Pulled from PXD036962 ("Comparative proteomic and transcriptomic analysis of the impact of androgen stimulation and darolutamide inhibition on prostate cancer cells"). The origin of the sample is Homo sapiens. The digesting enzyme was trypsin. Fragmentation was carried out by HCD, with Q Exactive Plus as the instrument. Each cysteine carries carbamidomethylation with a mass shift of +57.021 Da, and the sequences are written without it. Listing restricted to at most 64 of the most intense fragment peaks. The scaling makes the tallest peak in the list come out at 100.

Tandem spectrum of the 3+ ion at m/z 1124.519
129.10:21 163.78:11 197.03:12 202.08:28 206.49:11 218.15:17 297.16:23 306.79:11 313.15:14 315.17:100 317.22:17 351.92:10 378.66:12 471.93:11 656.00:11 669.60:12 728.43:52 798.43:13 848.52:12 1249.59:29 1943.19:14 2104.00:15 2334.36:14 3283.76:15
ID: NSLVSENEM[Oxidation]M[Oxidation]NEKLDQLDGSFDDPNTVVAK, probability 0.60
Ions assigned: y1-H2O (129.10), b2 (202.08), y2 (218.15), b3-H2O (297.16), internal PNT (313.15), b3 (315.17), y3 (317.22), y7 (728.43)